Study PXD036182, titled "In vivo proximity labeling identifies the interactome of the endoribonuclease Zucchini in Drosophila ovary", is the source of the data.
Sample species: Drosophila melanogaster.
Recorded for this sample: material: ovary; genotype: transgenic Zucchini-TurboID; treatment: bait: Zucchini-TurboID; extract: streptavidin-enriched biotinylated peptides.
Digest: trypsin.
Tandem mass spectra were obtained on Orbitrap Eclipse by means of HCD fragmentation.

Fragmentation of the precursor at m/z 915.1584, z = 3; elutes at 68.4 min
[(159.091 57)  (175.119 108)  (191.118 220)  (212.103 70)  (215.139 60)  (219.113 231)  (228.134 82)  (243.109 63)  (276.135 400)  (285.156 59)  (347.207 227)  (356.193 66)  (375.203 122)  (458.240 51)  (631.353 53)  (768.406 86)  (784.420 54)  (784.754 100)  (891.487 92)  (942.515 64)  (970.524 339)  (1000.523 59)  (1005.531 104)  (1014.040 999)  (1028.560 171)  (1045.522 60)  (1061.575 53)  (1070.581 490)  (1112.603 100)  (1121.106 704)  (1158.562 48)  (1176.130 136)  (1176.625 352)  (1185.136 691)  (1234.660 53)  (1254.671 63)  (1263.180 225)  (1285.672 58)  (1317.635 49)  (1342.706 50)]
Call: AFGVQTISGTGALRVAADFLHTQLNR (0.99)
PTMs: none | Molecular formula: C121H195N37O36 | Precursor error: -1.2 ppm | Cleavages seen: 13 of 25 | Protein's organism: Drosophila melanogaster | Neutral mass: 2742.453 Da
Ion assignments:
* 175.119 = y1
* 631.353 = y5
* 768.406 = y6
* 1028.560 = y8
* 1285.672 = y11
* 891.487 = y16²⁺
* 970.524 = y18²⁺
* 1014.040 = y19²⁺
* 1070.581 = y20²⁺
* 1121.106 = y21²⁺
* 1185.136 = y22²⁺
* 1234.660 = y23²⁺
* 1263.180 = y24²⁺
* 219.113 = b2
* 276.135 = b3
* 375.203 = b4
* 1005.531 = y19-NH3²⁺
* 1061.575 = y20-H2O²⁺
* 1112.603 = y21-NH3²⁺
* 1176.130 = y22-H2O²⁺
* 1176.625 = y22-NH3²⁺
* 1254.671 = y24-NH3²⁺
* 1342.706 = b14-NH3
* 191.118 = a2
* 347.207 = a4
* 215.139 = int. TI
* 228.134 = int. VQ
* 285.156 = int. GVQ
* 356.193 = int. QLN